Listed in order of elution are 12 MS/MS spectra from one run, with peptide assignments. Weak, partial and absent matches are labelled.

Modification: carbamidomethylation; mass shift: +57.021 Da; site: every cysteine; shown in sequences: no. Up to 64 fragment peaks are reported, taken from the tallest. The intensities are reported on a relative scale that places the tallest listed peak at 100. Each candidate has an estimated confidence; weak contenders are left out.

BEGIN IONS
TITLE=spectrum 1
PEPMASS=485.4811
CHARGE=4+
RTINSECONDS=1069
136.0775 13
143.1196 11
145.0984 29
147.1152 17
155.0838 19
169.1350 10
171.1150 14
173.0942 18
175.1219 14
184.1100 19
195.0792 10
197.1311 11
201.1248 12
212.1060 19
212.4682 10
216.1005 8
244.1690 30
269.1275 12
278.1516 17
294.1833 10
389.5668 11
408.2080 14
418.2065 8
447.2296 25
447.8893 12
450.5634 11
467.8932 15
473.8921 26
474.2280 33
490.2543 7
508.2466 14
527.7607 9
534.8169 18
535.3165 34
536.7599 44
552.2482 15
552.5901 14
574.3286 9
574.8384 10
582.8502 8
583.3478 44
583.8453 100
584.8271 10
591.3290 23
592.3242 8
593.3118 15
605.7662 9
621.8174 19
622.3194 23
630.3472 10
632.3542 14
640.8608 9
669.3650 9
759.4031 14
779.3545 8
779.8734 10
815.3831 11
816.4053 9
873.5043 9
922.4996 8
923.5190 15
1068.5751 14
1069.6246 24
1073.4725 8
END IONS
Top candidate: LGNPAEFHDSSDHHTFK
How sure: 85%
Identified fragments:
- 143.1196: a2
- 147.1152: y1
- 171.1150: b2
- 294.1833: y2
- 552.2482: y14+++
- 605.7662: y10++
- 669.3650: y5
- 779.3545: y13++
- 1073.4725: y9

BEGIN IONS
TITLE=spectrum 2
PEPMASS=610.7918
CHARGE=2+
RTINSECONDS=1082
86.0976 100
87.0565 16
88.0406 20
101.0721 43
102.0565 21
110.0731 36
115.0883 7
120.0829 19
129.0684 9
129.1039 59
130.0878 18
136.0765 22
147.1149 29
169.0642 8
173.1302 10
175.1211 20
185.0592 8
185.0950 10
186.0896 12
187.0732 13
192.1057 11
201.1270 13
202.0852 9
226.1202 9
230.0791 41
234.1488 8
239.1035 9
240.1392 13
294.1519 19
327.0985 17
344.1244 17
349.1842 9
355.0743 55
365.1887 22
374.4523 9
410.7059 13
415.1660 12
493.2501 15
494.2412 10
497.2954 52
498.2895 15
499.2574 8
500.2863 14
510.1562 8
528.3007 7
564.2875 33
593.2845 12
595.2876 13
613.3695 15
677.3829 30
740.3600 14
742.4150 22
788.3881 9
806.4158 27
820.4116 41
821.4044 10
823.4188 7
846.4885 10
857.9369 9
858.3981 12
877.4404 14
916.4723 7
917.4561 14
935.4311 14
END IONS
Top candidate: EGVDPQTTSMR
How sure: 90%
Identified fragments:
- 88.0406: immonium D
- 101.0721: immonium Q
- 102.0565: a1
- 169.0642: b2-H2O
- 175.1211: y1
- 187.0732: b2
- 410.7059: y7++
- 494.2412: y4
- 595.2876: y5
- 820.4116: y7
- 935.4311: y8

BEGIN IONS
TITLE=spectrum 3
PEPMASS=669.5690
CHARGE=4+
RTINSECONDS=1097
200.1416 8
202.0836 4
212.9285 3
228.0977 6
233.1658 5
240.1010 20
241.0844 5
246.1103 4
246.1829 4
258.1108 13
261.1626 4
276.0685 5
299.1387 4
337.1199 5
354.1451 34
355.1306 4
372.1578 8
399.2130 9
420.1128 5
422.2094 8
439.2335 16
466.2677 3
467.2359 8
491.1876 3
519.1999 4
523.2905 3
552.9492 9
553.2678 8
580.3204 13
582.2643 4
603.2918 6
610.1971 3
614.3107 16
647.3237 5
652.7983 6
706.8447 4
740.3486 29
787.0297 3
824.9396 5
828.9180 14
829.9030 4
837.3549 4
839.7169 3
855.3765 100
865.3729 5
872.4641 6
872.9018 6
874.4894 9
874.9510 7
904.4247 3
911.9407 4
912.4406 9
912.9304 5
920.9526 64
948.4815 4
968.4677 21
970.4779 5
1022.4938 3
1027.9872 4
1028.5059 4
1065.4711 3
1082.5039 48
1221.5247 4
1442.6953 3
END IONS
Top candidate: SASAGSCDVPSPFNHRPGSHLDSHR
How sure: 90%
Identified fragments:
- 228.0977: b3-H2O
- 246.1103: b3
- 299.1387: b4-H2O
- 399.2130: y3
- 552.9492: y14+++
- 614.3107: y16+++
- 647.3237: y17+++
- 706.8447: y12++
- 787.0297: y21+++
- 828.9180: y14++
- 839.7169: y23+++
- 911.9407: y16-H2O++
- 912.4406: y16-NH3++
- 920.9526: y16++
- 970.4779: y17++
- 1027.9872: y18++

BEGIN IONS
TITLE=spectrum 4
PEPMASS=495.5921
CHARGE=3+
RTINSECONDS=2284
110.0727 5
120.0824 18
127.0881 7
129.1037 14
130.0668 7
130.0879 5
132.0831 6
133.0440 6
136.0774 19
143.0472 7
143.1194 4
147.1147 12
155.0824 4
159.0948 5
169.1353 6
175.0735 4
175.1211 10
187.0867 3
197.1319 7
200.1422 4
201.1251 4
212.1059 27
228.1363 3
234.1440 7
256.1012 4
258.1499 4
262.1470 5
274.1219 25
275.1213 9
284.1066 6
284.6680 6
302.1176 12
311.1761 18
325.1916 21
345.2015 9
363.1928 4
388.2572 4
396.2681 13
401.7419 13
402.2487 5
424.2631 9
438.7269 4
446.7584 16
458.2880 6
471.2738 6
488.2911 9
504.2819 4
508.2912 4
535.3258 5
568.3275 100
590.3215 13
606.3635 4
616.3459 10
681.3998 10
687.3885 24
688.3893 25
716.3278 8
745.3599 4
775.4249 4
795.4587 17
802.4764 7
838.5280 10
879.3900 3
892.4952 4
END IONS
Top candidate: DSIRDEYAFLQK
How sure: 90%
Identified fragments:
- 120.0824: immonium F
- 129.1037: y1-H2O
- 130.0879: y1-NH3
- 136.0774: immonium Y
- 147.1147: y1
- 175.0735: a2
- 258.1499: y2-NH3
- 388.2572: y3
- 535.3258: y4
- 606.3635: y5
- 716.3278: b6
- 879.3900: b7

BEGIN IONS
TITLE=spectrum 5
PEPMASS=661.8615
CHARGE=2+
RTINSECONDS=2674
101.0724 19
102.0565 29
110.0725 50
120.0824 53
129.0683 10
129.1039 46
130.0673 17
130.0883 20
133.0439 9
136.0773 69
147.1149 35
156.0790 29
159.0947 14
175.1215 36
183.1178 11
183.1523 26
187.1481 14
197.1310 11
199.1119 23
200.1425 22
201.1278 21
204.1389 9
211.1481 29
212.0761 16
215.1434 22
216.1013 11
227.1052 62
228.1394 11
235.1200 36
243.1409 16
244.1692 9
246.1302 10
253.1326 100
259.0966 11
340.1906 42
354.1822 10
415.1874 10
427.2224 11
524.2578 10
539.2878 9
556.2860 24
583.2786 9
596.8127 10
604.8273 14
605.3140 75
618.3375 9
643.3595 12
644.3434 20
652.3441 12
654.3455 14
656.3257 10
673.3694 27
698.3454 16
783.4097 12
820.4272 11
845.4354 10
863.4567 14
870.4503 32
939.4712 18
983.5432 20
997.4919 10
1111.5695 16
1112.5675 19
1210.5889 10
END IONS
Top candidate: IPEISNITTTPH
How sure: 99%
Identified fragments:
- 102.0565: immonium E
- 110.0725: immonium H
- 156.0790: y1
- 183.1523: a2
- 211.1481: b2
- 235.1200: y2-H2O
- 253.1326: y2
- 340.1906: b3
- 354.1822: y3
- 427.2224: int(PEIS)
- 556.2860: y5
- 605.3140: y11++
- 654.3455: b6
- 783.4097: y7
- 870.4503: y8
- 1112.5675: y10

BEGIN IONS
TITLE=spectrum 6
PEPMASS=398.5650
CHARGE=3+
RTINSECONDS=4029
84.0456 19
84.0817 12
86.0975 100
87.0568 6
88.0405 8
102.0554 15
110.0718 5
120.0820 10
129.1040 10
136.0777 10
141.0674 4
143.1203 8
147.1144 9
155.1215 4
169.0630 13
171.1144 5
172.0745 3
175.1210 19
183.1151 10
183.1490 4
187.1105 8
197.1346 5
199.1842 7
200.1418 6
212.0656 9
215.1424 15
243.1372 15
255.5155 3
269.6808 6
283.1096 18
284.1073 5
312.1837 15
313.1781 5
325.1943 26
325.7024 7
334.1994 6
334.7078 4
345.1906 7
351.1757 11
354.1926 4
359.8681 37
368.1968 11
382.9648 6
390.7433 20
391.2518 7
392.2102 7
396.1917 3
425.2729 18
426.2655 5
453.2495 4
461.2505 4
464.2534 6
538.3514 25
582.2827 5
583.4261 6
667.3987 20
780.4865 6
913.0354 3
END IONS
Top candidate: EGNILELLHR
How sure: 99%
Identified fragments:
- 84.0456: immonium E-H2O
- 86.0975: immonium L/I
- 87.0568: immonium N
- 102.0554: a1
- 110.0718: immonium H
- 169.0630: b2-H2O
- 172.0745: int(GN)
- 175.1210: y1
- 215.1424: int(LE-CO)
- 243.1372: int(LE)
- 269.6808: y4++
- 283.1096: b3-H2O
- 312.1837: y2
- 325.1943: y5-H2O++
- 334.1994: y5++
- 390.7433: y6++
- 396.1917: b4-H2O
- 425.2729: y3
- 538.3514: y4
- 667.3987: y5
- 780.4865: y6

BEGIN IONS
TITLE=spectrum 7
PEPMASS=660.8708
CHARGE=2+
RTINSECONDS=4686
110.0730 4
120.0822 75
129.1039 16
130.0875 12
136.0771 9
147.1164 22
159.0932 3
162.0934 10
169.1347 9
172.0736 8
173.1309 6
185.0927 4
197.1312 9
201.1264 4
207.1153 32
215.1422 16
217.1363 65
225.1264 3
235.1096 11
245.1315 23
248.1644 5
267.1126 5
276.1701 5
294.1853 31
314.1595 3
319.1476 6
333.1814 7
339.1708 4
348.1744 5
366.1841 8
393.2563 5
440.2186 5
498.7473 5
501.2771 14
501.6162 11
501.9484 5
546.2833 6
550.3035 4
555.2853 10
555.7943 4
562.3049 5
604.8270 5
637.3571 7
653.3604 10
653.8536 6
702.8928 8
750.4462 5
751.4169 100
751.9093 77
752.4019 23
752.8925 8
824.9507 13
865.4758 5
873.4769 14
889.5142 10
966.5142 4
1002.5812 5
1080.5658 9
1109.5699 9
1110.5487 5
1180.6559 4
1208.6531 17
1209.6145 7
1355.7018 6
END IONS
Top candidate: GNFLTLTQAIDK
How sure: 40%
Identified fragments:
- 120.0822: immonium F
- 129.1039: y1-H2O
- 130.0875: y1-NH3
- 172.0736: b2
- 889.5142: y8
- 1002.5812: y9

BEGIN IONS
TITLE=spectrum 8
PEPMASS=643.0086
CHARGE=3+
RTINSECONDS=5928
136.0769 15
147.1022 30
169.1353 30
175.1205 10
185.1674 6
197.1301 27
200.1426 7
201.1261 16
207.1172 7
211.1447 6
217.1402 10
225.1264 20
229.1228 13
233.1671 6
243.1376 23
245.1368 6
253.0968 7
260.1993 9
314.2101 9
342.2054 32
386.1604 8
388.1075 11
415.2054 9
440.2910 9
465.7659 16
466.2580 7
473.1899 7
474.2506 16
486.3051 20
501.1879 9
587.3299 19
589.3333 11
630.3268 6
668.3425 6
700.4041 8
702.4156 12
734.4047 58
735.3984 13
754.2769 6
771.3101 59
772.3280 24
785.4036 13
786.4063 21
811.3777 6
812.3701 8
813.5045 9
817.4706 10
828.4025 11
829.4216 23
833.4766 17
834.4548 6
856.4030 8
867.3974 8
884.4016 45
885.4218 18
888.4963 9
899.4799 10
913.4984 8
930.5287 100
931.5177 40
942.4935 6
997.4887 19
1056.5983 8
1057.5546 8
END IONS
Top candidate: DHFNQEILPVFLNANR
How sure: 99%
Identified fragments:
- 175.1205: y1
- 253.0968: b2
- 386.1604: b6++
- 465.7659: y8++
- 474.2506: y4
- 587.3299: y5
- 734.4047: y6
- 754.2769: b6-NH3
- 771.3101: b6
- 833.4766: y7
- 856.4030: a7
- 884.4016: b7
- 913.4984: y8-NH3
- 930.5287: y8
- 997.4887: b8

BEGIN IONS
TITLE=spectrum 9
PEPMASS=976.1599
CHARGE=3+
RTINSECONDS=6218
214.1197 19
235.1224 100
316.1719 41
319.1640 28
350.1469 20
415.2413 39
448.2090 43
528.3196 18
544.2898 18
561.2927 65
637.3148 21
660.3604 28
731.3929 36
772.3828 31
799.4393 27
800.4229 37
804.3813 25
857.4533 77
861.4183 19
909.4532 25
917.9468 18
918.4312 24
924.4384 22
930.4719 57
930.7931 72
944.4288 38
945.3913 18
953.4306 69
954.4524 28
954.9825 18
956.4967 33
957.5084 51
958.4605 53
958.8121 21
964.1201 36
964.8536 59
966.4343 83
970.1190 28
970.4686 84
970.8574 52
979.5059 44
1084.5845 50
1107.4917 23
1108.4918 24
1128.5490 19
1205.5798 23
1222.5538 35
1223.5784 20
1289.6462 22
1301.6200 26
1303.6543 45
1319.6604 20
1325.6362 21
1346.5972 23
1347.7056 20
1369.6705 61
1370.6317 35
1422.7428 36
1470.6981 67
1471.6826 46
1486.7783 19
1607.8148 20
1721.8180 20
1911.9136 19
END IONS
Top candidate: HPN[+0.9840]GTQETILLNHTFNETQIEWFR
How sure: 75%
Competing matches: HPNGTQETILLNHTFNETQIEWFR selected as M+1 (confidence 5%)
Identified fragments, assuming the first:
- 235.1224: b2
- 319.1640: y4++
- 350.1469: b3
- 637.3148: y4
- 804.3813: y12++
- 861.4183: y13++
- 909.4532: y14-NH3++
- 917.9468: y14++
- 970.4686: prec-NH3+++
- 979.5059: y7
- 1205.5798: y9-NH3
- 1319.6604: b12
- 1369.6705: y10
- 1470.6981: y11
- 1721.8180: y13

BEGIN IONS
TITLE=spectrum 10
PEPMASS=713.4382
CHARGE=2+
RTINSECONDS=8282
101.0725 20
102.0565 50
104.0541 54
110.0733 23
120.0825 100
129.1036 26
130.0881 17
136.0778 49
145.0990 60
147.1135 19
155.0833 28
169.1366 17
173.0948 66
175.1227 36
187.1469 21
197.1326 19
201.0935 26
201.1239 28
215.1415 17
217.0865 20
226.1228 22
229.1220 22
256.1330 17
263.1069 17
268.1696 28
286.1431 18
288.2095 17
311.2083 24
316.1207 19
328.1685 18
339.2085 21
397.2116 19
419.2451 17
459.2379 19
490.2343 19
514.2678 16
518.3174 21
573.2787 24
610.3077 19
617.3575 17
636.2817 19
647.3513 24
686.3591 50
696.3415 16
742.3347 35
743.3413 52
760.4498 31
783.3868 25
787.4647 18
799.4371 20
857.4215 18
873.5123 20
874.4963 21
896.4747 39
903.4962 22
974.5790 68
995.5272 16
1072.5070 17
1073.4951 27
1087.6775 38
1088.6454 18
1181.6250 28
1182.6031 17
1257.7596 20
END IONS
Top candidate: APGLITLEIVPFR
How sure: 95%
Identified fragments:
- 102.0565: immonium E
- 120.0825: immonium F
- 175.1227: y1
- 226.1228: b3
- 339.2085: b4
- 419.2451: y3
- 518.3174: y4
- 760.4498: y6
- 974.5790: y8
- 1087.6775: y9
- 1257.7596: y11

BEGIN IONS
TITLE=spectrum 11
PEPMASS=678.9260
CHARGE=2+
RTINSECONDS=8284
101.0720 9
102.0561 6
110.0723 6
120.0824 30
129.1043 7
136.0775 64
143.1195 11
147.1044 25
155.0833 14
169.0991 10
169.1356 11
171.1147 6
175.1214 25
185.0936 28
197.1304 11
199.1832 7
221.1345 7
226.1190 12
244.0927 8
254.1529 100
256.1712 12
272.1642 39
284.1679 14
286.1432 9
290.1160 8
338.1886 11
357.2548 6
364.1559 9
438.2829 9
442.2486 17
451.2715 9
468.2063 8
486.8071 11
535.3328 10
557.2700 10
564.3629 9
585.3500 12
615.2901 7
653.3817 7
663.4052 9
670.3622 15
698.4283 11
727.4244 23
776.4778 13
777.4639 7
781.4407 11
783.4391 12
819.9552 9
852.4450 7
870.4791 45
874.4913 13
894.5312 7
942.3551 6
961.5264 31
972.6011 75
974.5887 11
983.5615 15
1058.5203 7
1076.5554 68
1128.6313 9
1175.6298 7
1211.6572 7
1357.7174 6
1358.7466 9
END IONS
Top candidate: GTLLPVIQFLQK
How sure: 55%
Identified fragments:
- 101.0720: immonium Q
- 120.0824: immonium F
- 129.1043: y1-H2O
- 254.1529: b3-H2O
- 272.1642: b3
- 486.8071: y8++
- 535.3328: y4
- 585.3500: int(PVIQF)
- 776.4778: y6
- 972.6011: y8

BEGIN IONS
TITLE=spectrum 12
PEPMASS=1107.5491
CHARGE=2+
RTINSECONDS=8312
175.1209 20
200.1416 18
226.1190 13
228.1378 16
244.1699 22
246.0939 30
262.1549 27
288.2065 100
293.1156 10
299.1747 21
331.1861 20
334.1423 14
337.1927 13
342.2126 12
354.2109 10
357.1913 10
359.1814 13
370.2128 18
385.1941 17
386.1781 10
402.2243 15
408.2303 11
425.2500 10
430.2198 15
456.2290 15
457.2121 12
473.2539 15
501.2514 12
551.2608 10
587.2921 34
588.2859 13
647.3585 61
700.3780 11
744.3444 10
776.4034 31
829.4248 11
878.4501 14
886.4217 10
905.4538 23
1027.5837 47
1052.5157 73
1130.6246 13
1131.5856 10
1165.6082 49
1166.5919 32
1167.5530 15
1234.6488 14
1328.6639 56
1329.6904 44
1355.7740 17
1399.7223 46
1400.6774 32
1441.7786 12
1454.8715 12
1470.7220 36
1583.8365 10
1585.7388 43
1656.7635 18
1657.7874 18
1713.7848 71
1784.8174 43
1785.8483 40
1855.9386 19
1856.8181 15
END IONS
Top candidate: MGGLAAGADAAYIFEEPFDIR
How sure: 99%
Identified fragments:
- 175.1209: y1
- 228.1378: int(GGL)
- 246.0939: b3
- 288.2065: y2
- 299.1747: int(GGLA)
- 331.1861: a4
- 359.1814: b4
- 402.2243: a5
- 430.2198: b5
- 501.2514: b6
- 647.3585: y5
- 744.3444: b9
- 776.4034: y6
- 886.4217: b11
- 905.4538: y7
- 1052.5157: y8
- 1165.6082: y9
- 1328.6639: y10
- 1399.7223: y11
- 1470.7220: y12
- 1585.7388: y13
- 1656.7635: y14
- 1713.7848: y15
- 1784.8174: y16
- 1855.9386: y17

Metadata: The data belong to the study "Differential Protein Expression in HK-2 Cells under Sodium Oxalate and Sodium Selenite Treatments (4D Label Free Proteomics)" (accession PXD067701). This one is from Homo sapiens. Sample conditions: strain: HK-2; material: cells; treatment: sodium oxalate. Peptides were generated by digestion with trypsin. Measured on Q Exactive (HCD).